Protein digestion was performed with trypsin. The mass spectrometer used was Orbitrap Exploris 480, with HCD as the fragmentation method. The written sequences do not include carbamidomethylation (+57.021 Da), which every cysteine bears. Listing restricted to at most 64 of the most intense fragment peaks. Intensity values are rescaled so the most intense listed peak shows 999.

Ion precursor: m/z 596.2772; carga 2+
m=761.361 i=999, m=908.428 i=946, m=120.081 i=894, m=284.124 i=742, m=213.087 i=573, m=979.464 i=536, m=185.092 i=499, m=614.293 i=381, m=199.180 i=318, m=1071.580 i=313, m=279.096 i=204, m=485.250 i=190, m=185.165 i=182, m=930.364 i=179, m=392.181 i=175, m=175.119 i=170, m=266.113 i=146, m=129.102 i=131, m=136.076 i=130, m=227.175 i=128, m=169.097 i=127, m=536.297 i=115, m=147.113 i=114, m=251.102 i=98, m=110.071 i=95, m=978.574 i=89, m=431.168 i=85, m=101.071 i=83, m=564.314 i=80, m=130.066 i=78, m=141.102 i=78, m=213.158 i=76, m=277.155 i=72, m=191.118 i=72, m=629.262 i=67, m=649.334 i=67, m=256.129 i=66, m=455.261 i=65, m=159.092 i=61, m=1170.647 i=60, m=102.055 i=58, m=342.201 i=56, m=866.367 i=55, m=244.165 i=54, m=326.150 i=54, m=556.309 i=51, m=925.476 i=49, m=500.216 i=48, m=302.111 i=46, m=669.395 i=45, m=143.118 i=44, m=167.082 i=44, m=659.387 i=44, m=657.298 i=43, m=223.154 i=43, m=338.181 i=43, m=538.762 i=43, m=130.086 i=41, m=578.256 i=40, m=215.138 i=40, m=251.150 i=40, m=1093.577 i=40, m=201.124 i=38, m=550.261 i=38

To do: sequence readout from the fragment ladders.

The precursor ion (m/z 596.2772, charge 2+) has a neutral mass of 1190.540 Da.

y ladder from the C-terminus, baseline water + proton = 19.018:
y1 175.119: +156.101 = R
y2 338.181: +163.062 = Y
y3 485.250: +147.069 = F
y4 614.293: +129.043 = E
y5 761.361: +147.068 = F
y6 908.428: +147.067 = F
y7 979.464: +71.036 = A
Gap from the last y ion to MH+: 212.08 = a gap that fits D + P (order open)

b series | from N-terminus | start H+ (1.007):
b2 213.087: +212.080 = a gap that fits D + P (order open)
b3 284.124: +71.037 = A
b5 578.256: +294.132 = maybe F + F

Together the steps give [212.080]AFFEFYR, with each open stretch written as its mass.

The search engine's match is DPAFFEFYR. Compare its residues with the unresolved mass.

The gap of 212.080 is DP, calculated 212.080.
The peptide's calculated mass is 1190.540 Da.

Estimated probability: 99%
Assigned peaks:
- 102.055: imm(E)
- 120.081: imm(F)
- 136.076: imm(Y)
- 141.102: int(PA-CO)
- 169.097: int(PA)
- 175.119: y1+
- 185.092: a2+
- 213.087: b2+
- 256.129: a3+
- 266.113: b3-H2O+
- 284.124: b3+
- 338.181: y2+
- 485.250: y3+
- 538.762: y8++
- 550.261: a5+
- 578.256: b5+
- 614.293: y4+
- 761.361: y5+
- 908.428: y6+
- 979.464: y7+
Probable co-eluting peptide: LLDYIVPDTVHVLYK [z=3] - y1+ 147.113, b2+ 227.175, b3+ 342.201, y5+ 659.387, y9+ 1071.580, y10+ 1170.647